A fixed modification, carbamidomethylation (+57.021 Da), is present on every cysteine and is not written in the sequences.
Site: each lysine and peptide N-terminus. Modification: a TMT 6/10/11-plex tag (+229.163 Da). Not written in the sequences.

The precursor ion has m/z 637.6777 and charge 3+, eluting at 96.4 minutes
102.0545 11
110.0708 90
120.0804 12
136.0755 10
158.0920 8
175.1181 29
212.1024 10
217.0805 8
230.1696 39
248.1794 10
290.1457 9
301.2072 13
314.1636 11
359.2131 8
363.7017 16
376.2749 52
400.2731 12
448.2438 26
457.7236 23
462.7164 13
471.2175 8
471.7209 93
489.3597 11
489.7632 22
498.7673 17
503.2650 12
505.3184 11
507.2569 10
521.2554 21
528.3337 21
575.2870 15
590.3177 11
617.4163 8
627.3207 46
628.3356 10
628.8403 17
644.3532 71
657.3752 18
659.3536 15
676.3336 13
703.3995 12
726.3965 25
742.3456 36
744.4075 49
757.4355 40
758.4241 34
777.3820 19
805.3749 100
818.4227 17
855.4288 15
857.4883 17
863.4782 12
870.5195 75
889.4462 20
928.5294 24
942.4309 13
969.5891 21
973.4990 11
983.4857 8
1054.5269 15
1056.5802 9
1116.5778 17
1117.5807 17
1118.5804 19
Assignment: TEDTEHVIIPVCLR (confidence 99%)
Elemental formula: C80[13C]4H140N21[15N]O26S
Precursor error: -1.1 ppm
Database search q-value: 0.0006
Source protein: Ubiquitin carboxyl-terminal hydrolase (USP15, A0ABI7XK19)
Protein's organism: Felis catus
Neutral mass: 1910.011 Da
Residues the ladder does not order: T1-D3, P10-L13
Peaks accounted for:
805.3749: b_5
471.7209: b_6^2+
110.0708: imm(H)
870.5195: y_7
644.3532: y_5
627.3207: y_5-17
757.4355: y_6
230.1696: tag ion
175.1181: y_1
969.5891: y_8
521.2554: b_7^2+
777.3820: a_5
575.2870: b_3
676.3336: b_4
462.7164: b_6-18^2+
942.4309: b_6
102.0545: imm(E)
314.1636: y_5-17^2+
217.0805: int. DT
158.0920: y_1-17

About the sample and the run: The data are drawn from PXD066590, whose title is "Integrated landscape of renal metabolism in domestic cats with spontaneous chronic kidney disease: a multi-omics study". The origin of the sample is Felis catus. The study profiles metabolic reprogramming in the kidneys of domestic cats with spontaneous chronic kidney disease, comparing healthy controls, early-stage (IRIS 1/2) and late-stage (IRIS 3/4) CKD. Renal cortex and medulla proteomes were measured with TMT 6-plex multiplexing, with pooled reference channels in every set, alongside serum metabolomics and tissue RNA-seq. Experimental condition: material: kidney cortex. Protein cleavage by trypsin. The peptides were measured on Orbitrap Fusion Lumos.